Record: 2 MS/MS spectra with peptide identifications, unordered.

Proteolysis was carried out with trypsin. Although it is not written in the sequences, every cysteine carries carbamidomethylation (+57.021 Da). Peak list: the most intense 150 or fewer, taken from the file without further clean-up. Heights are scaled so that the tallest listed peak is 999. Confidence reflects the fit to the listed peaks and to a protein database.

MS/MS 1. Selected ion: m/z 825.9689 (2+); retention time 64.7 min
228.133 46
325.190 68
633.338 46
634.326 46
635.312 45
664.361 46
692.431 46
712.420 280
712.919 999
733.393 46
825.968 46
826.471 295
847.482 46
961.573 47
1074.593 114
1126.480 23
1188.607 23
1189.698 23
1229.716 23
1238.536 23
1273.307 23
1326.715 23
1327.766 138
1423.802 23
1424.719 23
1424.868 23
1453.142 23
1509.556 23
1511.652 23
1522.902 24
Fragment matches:
b3	228.133
b4	325.190
y6	634.326
y14 2+	712.420
y7	733.393
p 2+	825.968
y12	1229.716
y14	1423.802
y15	1522.902
Peptide candidates:
1) AGVPPGVINIVFGTGPR	0.90
Mods: none | Bond coverage: 6 of 16

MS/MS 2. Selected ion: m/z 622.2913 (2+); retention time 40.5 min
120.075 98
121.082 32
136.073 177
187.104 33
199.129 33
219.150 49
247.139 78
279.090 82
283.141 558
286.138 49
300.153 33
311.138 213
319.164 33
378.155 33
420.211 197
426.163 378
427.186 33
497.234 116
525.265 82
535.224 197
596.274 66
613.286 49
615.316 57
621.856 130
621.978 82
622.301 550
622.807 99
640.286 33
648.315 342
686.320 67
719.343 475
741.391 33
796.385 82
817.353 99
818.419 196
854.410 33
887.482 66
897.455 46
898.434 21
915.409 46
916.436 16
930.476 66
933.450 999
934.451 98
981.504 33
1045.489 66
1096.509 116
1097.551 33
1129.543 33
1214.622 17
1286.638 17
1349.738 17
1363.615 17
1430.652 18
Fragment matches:
imm Y	136.073
a2	283.141
internal DVA	286.138
internal ALD	300.153
b2	311.138
y3	319.164
y4	420.211
b3	426.163
y5	535.224
b5	596.274
p-H2O 2+	613.286
y6	648.315
y7	719.343
y8	818.419
y9-NH3	916.436
y9	933.450
y9 isotope	934.451
y10	1096.509
Peptide candidates:
1) FYDVALDTGDK	0.99
Mods: none | Bond coverage: 8 of 10